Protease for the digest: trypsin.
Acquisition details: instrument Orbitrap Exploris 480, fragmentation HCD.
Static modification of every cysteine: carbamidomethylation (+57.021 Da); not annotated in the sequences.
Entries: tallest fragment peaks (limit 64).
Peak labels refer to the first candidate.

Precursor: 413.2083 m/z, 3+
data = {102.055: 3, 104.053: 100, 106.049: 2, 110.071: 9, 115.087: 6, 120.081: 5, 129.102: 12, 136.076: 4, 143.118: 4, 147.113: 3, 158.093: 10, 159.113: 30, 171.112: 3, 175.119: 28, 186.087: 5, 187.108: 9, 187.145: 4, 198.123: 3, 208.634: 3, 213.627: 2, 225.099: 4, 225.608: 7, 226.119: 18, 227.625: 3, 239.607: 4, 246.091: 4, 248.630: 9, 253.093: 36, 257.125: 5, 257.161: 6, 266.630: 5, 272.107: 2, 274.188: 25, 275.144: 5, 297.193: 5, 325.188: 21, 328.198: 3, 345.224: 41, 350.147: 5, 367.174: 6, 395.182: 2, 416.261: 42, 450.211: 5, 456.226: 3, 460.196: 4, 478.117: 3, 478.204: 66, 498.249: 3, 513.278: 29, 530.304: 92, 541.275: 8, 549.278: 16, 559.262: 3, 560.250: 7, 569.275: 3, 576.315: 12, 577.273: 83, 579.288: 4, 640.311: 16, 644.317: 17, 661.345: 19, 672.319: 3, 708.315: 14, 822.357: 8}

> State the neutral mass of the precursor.
Neutral mass = 3 × (m/z − 1.00728) = 1236.603 Da.

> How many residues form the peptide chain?
A total of 11 residues.

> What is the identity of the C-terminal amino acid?
The residue is arginine (R).

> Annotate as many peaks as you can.
175.119	y1 +R
274.188	y2 +V
345.224	y3 +A
416.261	y4 +A
208.634	y4^2
530.304	y5 +N
661.345	y6 +M
253.093	b2 +DH
350.147	b3 +P
478.204	b4 +Q
239.607	b4^2
577.273	b5 +V
708.315	b6 +M
822.357	b7 +N
158.093	y1-NH3
257.161	y2-NH3
328.198	y3-NH3
513.278	y5-NH3
644.317	y6-NH3
460.196	b4-H2O
559.262	b5-H2O
560.250	b5-NH3
225.099	a2
450.211	a4
549.278	a5
143.118	int AV-CO
171.112	int AV
186.087	int NA
198.123	int PQ-CO
226.119	int PQ
246.091	int MN
257.125	int NAA
325.188	int PQV
456.226	int PQVM
104.053	M immonium
110.071	H immonium

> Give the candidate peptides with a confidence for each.
DHPQVMNAAVR
P(correct): 0.99

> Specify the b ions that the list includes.
b2, b3, b4, b5, b6 and b7.

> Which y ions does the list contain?
y1, y2, y3, y4, y5 and y6.